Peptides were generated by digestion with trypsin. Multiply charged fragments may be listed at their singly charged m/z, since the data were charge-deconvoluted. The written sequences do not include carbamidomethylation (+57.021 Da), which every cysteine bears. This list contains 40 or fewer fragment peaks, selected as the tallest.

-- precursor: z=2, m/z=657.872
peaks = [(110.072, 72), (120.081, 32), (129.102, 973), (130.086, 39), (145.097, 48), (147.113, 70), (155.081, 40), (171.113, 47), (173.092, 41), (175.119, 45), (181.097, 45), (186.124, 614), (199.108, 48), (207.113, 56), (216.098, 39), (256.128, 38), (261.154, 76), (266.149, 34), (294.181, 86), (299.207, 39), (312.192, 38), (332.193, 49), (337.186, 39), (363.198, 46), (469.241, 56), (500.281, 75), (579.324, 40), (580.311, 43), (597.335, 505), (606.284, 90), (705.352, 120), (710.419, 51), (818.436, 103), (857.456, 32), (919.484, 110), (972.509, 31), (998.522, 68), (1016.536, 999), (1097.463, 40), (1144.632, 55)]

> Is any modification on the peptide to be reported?
Negative.

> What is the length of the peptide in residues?
12 amino acid residues.

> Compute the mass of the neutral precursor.
The m/z less the proton mass (1.00728), all multiplied by 2, is 1313.729 Da.

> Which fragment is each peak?
1016.536 = y9, 705.352 = y6, 919.484 = y8, 818.436 = y7, 606.284 = y5, 294.181 = internal PTL-H2O, 998.522 = y9-H2O, 1144.632 = y10, 171.113 = b2, 363.198 = y3, 175.119 = y1, 299.207 = b3, 312.192 = internal PTL

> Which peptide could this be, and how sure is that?
#1 IGKPTLVNETSR - very high

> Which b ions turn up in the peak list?
b2 and b3.

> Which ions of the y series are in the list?
y1, y3, y5, y6, y7, y8, y9 and y10.